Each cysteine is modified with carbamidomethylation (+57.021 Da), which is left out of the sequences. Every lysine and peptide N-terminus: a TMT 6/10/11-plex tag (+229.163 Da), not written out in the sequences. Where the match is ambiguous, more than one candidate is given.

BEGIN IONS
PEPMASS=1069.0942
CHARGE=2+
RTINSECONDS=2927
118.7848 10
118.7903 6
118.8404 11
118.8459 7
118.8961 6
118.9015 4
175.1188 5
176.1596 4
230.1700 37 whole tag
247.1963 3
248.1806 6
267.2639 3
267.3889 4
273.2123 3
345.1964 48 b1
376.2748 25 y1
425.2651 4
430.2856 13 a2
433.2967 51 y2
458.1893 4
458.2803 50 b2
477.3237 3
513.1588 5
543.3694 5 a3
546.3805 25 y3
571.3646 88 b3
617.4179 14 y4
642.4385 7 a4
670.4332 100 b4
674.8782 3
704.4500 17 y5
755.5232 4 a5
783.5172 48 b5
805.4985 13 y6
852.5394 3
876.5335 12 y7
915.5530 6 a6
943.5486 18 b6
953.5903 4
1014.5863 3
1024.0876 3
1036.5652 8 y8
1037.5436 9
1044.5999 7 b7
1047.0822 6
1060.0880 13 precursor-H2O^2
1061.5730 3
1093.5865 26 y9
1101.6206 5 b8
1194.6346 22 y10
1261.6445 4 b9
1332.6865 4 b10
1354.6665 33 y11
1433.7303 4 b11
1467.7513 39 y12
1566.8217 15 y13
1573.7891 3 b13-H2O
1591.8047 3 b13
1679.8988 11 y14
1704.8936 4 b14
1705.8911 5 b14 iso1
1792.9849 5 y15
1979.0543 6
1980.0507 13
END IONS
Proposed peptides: {"DILVLCTGCATSALGK": "very strong, 99%"}
Chemical formula: C86[13C]8H163N21[15N]2O28S2
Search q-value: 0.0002
Source protein: Carbon monoxide dehydrogenase (cooS, A0ABX6NDV2)
Protein's organism: Oceanidesulfovibrio marinus
Precursor neutral mass: 2136.174 Da
Order taken from the database: none

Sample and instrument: Organism(s): Oceanidesulfovibrio marinus. Sample details: run type: fraction series; strain: CS1; material: cells. The sample was digested using trypsin. Fragmentation by HCD; spectra measured on Q Exactive Plus.